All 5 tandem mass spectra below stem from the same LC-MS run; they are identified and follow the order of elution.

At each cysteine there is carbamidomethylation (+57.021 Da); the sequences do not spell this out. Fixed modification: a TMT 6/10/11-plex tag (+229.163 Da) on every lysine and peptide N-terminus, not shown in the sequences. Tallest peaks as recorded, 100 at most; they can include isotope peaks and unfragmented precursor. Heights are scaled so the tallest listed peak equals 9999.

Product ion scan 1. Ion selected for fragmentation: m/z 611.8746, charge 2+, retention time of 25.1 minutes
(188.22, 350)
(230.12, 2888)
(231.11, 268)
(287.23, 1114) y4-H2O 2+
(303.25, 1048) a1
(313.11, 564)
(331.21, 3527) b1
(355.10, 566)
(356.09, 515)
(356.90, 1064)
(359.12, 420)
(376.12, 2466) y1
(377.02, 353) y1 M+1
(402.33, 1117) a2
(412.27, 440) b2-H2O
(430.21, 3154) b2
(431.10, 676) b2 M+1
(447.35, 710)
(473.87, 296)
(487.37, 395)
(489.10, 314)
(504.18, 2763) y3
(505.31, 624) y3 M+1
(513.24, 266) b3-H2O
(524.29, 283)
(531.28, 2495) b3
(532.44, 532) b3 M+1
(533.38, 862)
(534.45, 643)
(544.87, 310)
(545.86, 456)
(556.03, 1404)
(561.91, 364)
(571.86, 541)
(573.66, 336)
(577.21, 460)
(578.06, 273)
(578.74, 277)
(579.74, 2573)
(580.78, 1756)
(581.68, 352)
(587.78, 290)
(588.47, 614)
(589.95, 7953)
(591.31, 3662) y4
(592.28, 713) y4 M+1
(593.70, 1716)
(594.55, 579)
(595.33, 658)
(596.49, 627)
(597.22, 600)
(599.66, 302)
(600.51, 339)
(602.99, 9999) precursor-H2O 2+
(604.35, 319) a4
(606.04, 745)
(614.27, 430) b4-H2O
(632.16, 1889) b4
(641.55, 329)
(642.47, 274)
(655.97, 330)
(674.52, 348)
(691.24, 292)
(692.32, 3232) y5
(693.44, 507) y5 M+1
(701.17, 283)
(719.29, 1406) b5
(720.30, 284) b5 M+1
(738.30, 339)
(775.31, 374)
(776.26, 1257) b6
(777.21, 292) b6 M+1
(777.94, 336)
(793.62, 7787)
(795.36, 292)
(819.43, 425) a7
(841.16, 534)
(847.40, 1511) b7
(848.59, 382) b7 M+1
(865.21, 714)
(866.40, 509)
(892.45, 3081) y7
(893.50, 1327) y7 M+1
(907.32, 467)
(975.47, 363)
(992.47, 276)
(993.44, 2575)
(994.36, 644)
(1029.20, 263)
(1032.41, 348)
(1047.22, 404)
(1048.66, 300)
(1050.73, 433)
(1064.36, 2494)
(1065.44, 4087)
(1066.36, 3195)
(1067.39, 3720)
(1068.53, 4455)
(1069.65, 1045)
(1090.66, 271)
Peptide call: TVTTSGAK
Conf.: very strong
Calculated mass: 1221.7334 Da
Precursor mass error: +1.0 ppm
Bonds covered: 7 of 7
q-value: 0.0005
Observed mass: 1221.735 Da

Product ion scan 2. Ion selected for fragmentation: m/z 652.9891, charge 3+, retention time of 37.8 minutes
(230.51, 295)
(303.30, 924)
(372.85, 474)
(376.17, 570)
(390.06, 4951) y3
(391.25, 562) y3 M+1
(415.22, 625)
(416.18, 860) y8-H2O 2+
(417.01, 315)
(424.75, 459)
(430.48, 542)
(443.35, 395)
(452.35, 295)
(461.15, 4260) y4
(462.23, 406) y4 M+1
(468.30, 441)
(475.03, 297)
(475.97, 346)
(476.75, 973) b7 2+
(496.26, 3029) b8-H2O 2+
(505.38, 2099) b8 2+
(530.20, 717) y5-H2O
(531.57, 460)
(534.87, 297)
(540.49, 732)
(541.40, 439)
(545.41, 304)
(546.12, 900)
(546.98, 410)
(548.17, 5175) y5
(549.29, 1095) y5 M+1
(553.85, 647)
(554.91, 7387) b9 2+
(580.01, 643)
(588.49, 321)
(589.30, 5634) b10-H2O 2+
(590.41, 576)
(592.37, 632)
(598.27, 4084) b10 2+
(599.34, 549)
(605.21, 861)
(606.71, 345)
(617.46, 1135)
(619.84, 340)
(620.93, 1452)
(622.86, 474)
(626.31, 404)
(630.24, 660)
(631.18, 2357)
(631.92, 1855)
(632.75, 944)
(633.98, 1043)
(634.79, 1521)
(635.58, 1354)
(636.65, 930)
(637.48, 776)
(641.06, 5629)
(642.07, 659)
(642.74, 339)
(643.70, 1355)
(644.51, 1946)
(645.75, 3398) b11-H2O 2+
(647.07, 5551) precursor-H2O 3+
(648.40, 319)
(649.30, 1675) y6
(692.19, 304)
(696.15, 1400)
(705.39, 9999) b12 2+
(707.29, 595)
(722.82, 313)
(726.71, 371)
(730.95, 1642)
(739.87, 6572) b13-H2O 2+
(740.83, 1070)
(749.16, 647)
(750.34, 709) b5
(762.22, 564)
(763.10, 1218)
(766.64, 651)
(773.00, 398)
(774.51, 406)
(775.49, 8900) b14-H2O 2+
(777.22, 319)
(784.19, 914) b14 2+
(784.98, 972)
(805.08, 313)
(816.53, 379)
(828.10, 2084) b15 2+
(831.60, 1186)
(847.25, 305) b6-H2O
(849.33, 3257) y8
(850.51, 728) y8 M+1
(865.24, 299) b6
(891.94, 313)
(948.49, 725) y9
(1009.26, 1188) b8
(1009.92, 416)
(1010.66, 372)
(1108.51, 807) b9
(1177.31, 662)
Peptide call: SQM(+15.99)SADSGVSLTSASQR
Conf.: very strong
Calculated mass: 1955.9421 Da
Precursor mass error: +1.7 ppm
Bonds covered: 11 of 16
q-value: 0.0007
Organism: Mus musculus
Observed mass: 1955.945 Da

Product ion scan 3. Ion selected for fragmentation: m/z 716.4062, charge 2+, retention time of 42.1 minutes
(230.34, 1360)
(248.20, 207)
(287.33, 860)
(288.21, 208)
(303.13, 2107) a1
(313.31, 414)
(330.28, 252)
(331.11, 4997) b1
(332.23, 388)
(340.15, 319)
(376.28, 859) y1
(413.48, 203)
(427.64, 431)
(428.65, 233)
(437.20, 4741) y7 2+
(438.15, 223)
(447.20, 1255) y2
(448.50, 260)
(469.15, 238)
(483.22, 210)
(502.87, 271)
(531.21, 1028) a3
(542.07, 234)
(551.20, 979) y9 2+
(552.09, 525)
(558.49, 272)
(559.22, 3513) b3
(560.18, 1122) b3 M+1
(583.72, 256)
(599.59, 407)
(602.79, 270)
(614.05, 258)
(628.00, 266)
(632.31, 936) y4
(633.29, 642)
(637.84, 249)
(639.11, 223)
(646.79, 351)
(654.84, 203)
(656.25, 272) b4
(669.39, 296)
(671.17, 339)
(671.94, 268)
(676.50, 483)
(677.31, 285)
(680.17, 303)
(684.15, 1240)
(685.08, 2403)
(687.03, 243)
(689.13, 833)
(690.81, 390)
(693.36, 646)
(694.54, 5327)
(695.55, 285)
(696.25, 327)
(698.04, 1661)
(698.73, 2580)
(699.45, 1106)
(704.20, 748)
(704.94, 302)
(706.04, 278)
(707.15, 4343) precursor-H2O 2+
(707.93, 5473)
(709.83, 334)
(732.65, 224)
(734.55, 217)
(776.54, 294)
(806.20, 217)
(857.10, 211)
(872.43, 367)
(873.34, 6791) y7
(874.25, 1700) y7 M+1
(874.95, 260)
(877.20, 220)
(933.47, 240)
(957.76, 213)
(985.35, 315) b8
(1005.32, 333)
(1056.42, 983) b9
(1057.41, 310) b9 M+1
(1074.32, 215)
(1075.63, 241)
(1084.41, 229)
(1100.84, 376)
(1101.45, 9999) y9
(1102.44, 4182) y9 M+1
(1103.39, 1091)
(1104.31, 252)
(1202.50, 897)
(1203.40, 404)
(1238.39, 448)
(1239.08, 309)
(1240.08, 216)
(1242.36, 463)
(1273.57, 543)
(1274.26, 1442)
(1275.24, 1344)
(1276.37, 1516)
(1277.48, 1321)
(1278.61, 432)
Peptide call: TPMPGSGQAK
Conf.: very strong
Calculated mass: 1430.7957 Da
Precursor mass error: +1.5 ppm
Bonds covered: 6 of 9
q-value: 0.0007
Organism: Mus musculus
Observed mass: 1430.798 Da

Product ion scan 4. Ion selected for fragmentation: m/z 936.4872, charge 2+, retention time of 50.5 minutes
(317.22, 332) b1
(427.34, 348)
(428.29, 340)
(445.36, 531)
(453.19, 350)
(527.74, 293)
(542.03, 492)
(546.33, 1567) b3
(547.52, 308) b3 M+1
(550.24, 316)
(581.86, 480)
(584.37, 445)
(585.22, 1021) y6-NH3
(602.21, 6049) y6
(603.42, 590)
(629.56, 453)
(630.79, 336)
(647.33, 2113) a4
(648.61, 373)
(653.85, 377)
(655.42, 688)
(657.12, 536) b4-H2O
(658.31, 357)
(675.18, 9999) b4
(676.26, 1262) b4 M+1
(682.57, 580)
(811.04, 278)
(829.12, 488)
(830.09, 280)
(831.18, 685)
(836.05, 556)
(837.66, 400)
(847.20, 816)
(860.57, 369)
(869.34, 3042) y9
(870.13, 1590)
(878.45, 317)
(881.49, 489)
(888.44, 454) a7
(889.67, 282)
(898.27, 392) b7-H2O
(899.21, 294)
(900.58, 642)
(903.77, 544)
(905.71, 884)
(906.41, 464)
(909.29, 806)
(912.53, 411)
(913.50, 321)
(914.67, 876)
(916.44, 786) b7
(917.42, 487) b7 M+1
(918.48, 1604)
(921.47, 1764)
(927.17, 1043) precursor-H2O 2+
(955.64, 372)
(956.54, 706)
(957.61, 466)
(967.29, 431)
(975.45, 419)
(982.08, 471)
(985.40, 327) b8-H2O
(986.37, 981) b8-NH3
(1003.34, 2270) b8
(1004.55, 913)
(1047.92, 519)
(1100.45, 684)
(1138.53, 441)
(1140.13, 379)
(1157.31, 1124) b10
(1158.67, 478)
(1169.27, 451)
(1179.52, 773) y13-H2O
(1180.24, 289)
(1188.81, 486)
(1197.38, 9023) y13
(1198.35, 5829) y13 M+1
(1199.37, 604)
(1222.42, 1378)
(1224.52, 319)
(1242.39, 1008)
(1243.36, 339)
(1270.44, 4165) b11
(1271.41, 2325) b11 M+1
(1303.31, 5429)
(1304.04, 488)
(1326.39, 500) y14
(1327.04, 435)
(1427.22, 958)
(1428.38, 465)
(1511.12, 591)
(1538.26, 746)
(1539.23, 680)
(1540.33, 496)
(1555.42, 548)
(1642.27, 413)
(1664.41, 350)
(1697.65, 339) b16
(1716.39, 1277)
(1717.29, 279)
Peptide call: SQTEPGSSPGIPSGVSR
Conf.: very strong
Calculated mass: 1870.9588 Da
Precursor mass error: +0.6 ppm
Bonds covered: 8 of 16
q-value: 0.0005
Observed mass: 1870.960 Da

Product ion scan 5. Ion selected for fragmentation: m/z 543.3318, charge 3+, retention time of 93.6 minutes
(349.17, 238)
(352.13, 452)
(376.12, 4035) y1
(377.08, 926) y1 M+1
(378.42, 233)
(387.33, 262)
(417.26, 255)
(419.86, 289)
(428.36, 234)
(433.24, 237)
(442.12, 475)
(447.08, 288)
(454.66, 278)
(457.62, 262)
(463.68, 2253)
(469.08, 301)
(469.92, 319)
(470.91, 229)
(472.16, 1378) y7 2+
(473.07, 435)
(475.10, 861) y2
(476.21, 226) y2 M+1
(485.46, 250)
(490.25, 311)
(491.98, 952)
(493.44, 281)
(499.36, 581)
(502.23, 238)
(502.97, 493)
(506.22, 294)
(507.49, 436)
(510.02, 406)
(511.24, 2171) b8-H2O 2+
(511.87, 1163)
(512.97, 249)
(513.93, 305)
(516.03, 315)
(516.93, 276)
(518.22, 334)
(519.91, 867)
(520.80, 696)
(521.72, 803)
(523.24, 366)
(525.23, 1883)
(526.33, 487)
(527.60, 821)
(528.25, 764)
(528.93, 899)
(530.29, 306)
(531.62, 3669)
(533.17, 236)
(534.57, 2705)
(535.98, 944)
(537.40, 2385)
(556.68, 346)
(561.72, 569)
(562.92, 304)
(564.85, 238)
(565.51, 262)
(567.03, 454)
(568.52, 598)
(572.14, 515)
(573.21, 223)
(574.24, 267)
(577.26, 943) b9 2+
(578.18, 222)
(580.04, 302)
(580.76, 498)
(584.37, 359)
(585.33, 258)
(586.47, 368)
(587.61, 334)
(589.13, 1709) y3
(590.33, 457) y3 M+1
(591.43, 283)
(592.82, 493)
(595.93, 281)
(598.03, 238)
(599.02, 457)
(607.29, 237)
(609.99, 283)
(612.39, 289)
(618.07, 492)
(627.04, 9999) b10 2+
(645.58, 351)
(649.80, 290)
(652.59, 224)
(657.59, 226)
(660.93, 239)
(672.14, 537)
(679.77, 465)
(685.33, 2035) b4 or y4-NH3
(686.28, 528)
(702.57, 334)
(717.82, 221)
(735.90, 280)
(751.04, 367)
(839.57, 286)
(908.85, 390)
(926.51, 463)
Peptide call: VVQEPGSLNVK
Conf.: very strong
Calculated mass: 1626.9711 Da
Precursor mass error: +1.5 ppm
Bonds covered: 4 of 10
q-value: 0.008
Observed mass: 1626.974 Da

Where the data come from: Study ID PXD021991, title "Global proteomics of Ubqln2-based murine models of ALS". Organisms in this study: Homo sapiens and Mus musculus. Recorded for this sample: material: hippocampus; tmt channels: Ubqln2 knockout and wild type littermates mixed; method: TMT10-plex SPS-MS3, Orbitrap Fusion; fraction: 8. The sample was digested using trypsin. Fragmentation | CID. Fragment m/z values are accurate only to about 0.5.